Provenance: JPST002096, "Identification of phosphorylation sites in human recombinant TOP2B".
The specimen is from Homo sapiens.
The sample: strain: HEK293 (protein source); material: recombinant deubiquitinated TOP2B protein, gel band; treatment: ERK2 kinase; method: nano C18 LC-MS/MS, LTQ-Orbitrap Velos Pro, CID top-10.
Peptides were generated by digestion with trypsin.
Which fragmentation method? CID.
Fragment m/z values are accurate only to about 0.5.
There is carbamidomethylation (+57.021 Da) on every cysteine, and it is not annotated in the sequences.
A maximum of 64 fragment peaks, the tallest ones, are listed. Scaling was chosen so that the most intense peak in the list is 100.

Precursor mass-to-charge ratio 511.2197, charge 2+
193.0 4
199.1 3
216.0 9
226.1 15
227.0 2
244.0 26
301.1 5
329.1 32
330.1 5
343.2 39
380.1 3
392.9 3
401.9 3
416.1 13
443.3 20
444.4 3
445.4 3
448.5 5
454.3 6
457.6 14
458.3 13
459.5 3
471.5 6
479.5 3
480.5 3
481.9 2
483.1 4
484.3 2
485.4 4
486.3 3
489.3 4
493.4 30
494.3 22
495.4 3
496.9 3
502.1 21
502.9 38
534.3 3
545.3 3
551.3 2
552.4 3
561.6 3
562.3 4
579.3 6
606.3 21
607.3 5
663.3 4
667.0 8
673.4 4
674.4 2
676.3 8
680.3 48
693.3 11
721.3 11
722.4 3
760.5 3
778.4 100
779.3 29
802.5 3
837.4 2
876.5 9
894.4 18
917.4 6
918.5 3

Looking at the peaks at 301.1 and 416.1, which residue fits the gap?
Measured gap 115.0 versus residue mass 115.0: a match to aspartate (D).

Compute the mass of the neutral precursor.
Take the m/z, subtract 1.00728, multiply what remains by 2, and you get 1020.425 Da.

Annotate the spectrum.
329.1 y3 | 443.3 y4 | 606.3 y5 | 721.3 y6 | 778.4 y7 | 244.0 b2 | 301.1 b3 | 416.1 b4 | 579.3 b5 | 693.3 b6 | 226.1 b2-H2O | 676.3 b6-NH3 | 216.0 a2 | 502.1 p-H2O 2+ | 444.4 y4 isotope | 607.3 y5 isotope | 722.4 y6 isotope | 779.3 y7 isotope

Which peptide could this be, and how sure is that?
1. NEGDYNPGR - almost certain

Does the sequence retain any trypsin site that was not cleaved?
None were missed.

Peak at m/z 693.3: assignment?
Ion: b6. m/z: 693.3. Corresponds to the first 6 residues (NEGDYN), charge 1+.

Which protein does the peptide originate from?
DNA topoisomerase 2-beta (TOP2B, Q02880), residues 1554 to 1562.

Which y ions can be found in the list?
y3, y4, y5, y6 and y7.